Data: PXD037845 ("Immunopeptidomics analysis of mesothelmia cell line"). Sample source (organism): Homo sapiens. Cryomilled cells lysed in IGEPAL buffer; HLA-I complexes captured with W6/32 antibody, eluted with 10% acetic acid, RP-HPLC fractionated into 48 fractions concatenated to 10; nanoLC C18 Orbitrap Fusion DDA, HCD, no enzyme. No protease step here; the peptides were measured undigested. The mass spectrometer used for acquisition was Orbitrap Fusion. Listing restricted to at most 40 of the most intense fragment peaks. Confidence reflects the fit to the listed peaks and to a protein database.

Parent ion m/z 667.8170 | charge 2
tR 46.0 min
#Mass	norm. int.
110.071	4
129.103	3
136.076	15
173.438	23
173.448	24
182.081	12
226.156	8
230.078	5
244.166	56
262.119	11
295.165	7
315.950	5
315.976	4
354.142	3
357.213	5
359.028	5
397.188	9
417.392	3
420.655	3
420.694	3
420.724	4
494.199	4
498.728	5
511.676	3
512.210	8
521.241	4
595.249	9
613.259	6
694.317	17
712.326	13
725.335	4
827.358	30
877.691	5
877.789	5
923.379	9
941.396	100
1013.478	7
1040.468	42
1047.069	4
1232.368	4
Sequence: SEHGTTVDNVLY (near certain, 99%)
PTMs: none | Elemental formula: C57H87N15O22 | Theoretical neutral mass: 1333.6150 Da | Precursor mass error: +3.3 ppm | Bonds covered: 8 of 11 | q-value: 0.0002 | Source protein: PHD finger protein 12 (PHF12, Q96QT6) | Location: 858-869 | Species: Homo sapiens | Measured neutral mass: 1333.619 Da | Residues whose order the peaks leave open: S1-H3, G4-T5
Peaks accounted for: y1 182.081, y2 295.165, b3 354.142, b5 512.210, b6 613.259, b7 712.326, b8 827.358, b9 941.396, b10 1040.468, b5-H2O 494.199, b6-H2O 595.249, b7-H2O 694.317, b9-H2O 923.379, int. DN 230.078, imm. H 110.071, imm. Y 136.076